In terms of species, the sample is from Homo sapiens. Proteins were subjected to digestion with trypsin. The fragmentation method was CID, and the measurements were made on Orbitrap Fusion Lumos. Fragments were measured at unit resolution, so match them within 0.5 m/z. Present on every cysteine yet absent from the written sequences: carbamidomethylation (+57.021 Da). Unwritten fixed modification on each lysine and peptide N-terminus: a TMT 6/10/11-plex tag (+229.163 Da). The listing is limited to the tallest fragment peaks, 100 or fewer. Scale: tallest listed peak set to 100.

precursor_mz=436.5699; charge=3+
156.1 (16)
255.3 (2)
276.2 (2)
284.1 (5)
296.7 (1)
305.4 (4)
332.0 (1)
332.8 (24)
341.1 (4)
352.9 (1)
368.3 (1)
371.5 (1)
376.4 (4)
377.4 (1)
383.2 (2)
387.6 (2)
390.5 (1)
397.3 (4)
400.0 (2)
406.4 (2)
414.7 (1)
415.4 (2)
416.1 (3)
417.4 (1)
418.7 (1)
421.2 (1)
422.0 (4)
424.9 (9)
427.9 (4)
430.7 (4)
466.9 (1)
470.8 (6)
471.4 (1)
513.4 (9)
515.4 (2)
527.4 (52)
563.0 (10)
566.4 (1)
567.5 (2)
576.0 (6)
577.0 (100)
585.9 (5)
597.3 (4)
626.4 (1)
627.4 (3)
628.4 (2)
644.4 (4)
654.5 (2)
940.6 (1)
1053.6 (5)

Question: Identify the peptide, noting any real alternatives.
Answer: RYDEFLVH
ID confidence: confident, 99%
Could also be: none in contention

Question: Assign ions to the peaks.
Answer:
156.1,y1
255.3,y2
332.8,b3²⁺
397.3,b4²⁺
430.7,parent-H2O³⁺
470.8,b5²⁺
527.4,b6²⁺
577.0,b7²⁺
644.4,y5
1053.6,b6

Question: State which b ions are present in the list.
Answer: b3, b4, b5, b6 and b7.

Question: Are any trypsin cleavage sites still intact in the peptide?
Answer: Missed after R1; count 1.

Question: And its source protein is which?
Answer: G patch domain-containing protein 1 (GPATCH1, Q9BRR8), residues 515 to 522.

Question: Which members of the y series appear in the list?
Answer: y1, y2 and y5.